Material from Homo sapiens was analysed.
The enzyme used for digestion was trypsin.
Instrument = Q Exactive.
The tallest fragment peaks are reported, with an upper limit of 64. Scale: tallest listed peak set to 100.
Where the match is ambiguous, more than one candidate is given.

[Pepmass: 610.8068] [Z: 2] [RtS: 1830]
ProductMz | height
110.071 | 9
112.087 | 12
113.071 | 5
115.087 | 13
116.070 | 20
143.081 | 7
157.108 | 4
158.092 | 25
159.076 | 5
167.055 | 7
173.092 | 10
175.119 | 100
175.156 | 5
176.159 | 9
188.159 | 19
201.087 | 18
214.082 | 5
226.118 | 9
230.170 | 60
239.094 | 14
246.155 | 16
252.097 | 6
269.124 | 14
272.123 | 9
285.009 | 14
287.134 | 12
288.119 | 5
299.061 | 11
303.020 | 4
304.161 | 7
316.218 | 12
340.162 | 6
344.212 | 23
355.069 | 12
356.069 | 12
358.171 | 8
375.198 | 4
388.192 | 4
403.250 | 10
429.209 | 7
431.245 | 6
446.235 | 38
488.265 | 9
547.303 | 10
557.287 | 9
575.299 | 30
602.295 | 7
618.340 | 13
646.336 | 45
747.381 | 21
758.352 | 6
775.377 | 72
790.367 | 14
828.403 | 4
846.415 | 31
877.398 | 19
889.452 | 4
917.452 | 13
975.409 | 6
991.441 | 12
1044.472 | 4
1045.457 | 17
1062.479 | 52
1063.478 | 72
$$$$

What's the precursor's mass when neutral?
That works out to 1219.599 Da: (m/z − 1.00728) × 2.

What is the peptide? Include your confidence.
(tmt)-NSGSAEAAER (confidence 99%)

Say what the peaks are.
| m/z | ion |
|---|---|
| 175.12 | y1 |
| 304.16 | y2 |
| 375.20 | y3 |
| 446.24 | y4 |
| 790.37 | y8 |
| 877.40 | y9 |
| 344.21 | b1 |
| 431.25 | b2 |
| 488.27 | b3 |
| 575.30 | b4 |
| 646.34 | b5 |
| 775.38 | b6 |
| 846.42 | b7 |
| 917.45 | b8 |
| 157.11 | y1-H2O |
| 158.09 | y1-NH3 |
| 287.13 | y2-NH3 |
| 358.17 | y3-NH3 |
| 429.21 | y4-NH3 |
| 557.29 | b4-H2O |
| 758.35 | b6-NH3 |
| 828.40 | b7-H2O |
| 316.22 | a1 |
| 403.25 | a2 |
| 547.30 | a4 |
| 618.34 | a5 |
| 747.38 | a6 |
| 889.45 | a8 |
| 602.30 | parent-NH3++ |
| 115.09 | internal AA-CO |
| 143.08 | internal AA |
| 159.08 | internal SA |
| 173.09 | internal AE-CO |
| 201.09 | internal AE |
| 272.12 | internal AEA |
| 288.12 | internal SAE |
| 112.09 | imm(R-NH3) |
| 230.17 | whole tag |

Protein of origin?
DnaJ homolog subfamily C member 30, mitochondrial (DNAJC30, Q96LL9), residues 81 to 90.

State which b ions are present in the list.
b1, b2, b3, b4, b5, b6, b7 and b8.